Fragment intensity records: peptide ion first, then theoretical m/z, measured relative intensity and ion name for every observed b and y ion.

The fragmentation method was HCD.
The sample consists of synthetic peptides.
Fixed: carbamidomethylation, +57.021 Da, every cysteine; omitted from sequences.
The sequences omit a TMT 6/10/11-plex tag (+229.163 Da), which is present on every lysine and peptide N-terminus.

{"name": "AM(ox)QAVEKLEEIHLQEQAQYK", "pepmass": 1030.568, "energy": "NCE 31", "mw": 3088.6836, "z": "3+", "ms2": [[927.513,10000,"b(12) 2+"],[1123.594,10000,"y(7)"],[858.984,7500,"b(11) 2+"],[995.536,7500,"y(6)"],[376.276,6250,"y(1)"],[738.435,6250,"y(4)"],[1236.679,6250,"y(8)"],[539.339,5000,"y(2)"],[802.442,5000,"b(10) 2+"],[866.493,5000,"y(5)"],[984.055,5000,"b(13) 2+"],[1373.737,5000,"y(9)"],[667.398,3750,"y(3)"],[687.372,3750,"y(9) 2+"],[737.921,2500,"b(9) 2+"],[1048.085,2500,"b(14) 2+"],[1112.606,2500,"b(15) 2+"],[301.207,1250,"b(1)"],[673.399,1250,"b(8) 2+"],[743.914,1250,"y(10) 2+"],[1108.128,1250,"y(14) 2+"],[1176.635,1250,"b(16) 2+"],[1257.702,1250,"y(17) 2+"],[1276.183,1250,"b(18) 2+"],[1603.877,1250,"b(10)"]]}

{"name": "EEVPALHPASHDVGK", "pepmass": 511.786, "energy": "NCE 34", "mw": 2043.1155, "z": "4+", "ms2": [[433.297,10000,"y(2)"],[520.290,8101,"y(8) 2+"],[587.324,5200,"b(3)"],[504.926,4399,"b(12) 3+"],[532.366,4199,"y(3)"],[868.498,4199,"b(6)"],[755.414,4099,"b(5)"],[488.255,2700,"b(2)"],[647.393,2700,"y(4)"],[503.282,2000,"b(7) 2+"],[630.843,1500,"b(10) 2+"],[436.245,1400,"y(6) 2+"],[392.729,1200,"y(5) 2+"],[376.276,1100,"y(1)"],[392.882,1000,"y(9) 3+"],[588.820,900,"y(9) 2+"],[756.886,900,"b(12) 2+"],[466.584,700,"b(11) 3+"],[729.407,700,"y(12) 2+"],[486.607,600,"y(12) 3+"],[471.764,500,"y(7) 2+"],[1039.573,500,"y(8)"],[359.213,400,"b(1)"],[684.377,400,"b(4)"],[1005.557,400,"b(7)"],[784.451,300,"y(5)"],[871.484,300,"y(6)"],[942.521,300,"y(7)"],[347.196,200,"y(8) 3+"],[537.949,200,"b(13) 3+"],[645.362,200,"y(10) 2+"],[680.880,200,"y(11) 2+"],[551.808,100,"b(8) 2+"],[699.372,100,"b(11) 2+"]]}

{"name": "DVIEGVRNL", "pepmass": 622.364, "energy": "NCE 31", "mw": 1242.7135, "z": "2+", "ms2": [[686.392,10000,"b(4)"],[499.795,9199,"b(7) 2+"],[558.336,9102,"y(5)"],[899.531,8101,"y(8)"],[743.414,7598,"b(5)"],[345.197,6001,"b(1)"],[556.817,5498,"b(8) 2+"],[842.482,4900,"b(6)"],[444.266,3899,"b(2)"],[800.462,3000,"y(7)"],[402.246,1801,"y(3)"],[246.145,1000,"y(2)"]]}